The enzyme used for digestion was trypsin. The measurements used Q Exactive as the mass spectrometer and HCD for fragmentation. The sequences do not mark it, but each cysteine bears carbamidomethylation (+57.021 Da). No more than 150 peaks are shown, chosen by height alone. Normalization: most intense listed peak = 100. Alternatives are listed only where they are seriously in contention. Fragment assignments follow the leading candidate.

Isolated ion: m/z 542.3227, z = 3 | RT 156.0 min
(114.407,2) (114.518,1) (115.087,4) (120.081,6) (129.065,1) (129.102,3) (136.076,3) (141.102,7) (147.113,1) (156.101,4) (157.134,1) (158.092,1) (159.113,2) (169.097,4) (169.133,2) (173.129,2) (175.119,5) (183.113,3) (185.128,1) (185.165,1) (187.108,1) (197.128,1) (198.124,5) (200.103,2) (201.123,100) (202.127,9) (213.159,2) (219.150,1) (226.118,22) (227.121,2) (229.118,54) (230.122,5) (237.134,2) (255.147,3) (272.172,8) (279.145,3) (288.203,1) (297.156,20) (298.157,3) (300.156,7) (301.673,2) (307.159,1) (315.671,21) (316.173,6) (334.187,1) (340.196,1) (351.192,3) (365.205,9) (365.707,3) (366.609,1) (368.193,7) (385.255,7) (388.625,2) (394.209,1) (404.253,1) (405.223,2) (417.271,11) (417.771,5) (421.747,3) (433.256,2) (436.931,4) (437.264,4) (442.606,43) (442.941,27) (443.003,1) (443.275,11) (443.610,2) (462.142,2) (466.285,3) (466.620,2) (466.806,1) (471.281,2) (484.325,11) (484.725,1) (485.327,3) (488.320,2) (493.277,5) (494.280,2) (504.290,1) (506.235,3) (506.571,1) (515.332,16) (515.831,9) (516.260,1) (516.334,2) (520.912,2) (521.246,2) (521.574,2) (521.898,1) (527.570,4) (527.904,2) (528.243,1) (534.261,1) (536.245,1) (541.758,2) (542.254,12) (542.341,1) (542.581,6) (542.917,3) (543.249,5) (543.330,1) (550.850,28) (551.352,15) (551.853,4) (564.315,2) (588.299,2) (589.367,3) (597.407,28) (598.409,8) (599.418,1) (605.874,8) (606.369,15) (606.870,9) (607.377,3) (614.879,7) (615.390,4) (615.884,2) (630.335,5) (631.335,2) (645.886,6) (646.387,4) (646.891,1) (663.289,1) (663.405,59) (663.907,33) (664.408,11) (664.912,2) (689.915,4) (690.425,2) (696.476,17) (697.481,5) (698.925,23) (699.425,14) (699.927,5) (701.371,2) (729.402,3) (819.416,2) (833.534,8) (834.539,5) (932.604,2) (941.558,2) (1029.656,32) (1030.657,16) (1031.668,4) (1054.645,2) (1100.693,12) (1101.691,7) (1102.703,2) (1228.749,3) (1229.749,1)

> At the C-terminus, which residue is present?
The residue is arginine (R).

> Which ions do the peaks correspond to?
141.102 (internal-AP-CO); 157.134 (internal-IA-CO); 158.092 (y1-NH3+); 169.097 (internal-AP); 169.133 (internal-PV-CO); 175.119 (y1+); 185.128 (internal-IA); 185.165 (internal-VL-CO); 197.128 (internal-PV); 198.124 (internal-PQ-CO); 200.103 (internal-QA); 201.123 (a2+); 202.127 (a2+ iso1); 213.159 (internal-VL); 226.118 (internal-PQ); 227.121 (internal-PQ iso1); 229.118 (b2+); 230.122 (b2+ iso1); 237.134 (internal-VH); 255.147 (y2-NH3+); 272.172 (y2+); 297.156 (internal-APQ); 298.157 (internal-APQ iso1); 300.156 (b3+); 334.187 (internal-PVH); 368.193 (internal-APQA); 385.255 (y3+); 394.209 (internal-PQAP); 405.223 (internal-APVH); 417.271 (y7++); 417.771 (y7++ iso1); 433.256 (internal-PVHV); 442.606 (y12+++); 442.941 (y12+++ iso1); 443.275 (y12+++ iso2); 443.610 (y12+++ iso3); 466.285 (y13+++); 466.620 (y13+++ iso1); 466.806 (y8++); 484.325 (y4+); 485.327 (y4+ iso1); 493.277 (internal-PQAPV); 494.280 (internal-PQAPV iso1); 515.332 (y9++); 515.831 (y9++ iso1); 516.334 (y9++ iso2); 550.850 (y10++); 551.352 (y10++ iso1); 551.853 (y10++ iso2); 597.407 (y5+); 598.409 (y5+ iso1); 606.369 (y11-NH3++); 606.870 (y11-NH3++ iso1); 607.377 (y11-NH3++ iso2); 614.879 (y11++); 630.335 (internal-PQAPVH); 631.335 (internal-PQAPVH iso1); 663.405 (y12++); 663.907 (y12++ iso1); 664.408 (y12++ iso2); 664.912 (y12++ iso3); 696.476 (y6+); 697.481 (y6+ iso1); 698.925 (y13++); 699.425 (y13++ iso1); 699.927 (y13++ iso2); 833.534 (y7+); 834.539 (y7+ iso1); 932.604 (y8+); 1029.656 (y9+); 1030.657 (y9+ iso1); 1031.668 (y9+ iso2); 1100.693 (y10+); 1101.691 (y10+ iso1); 1102.703 (y10+ iso2); 1228.749 (y11+); 1229.749 (y11+ iso1)

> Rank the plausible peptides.
DIAPQAPVHVLVIPR
Estimated confidence: 0.99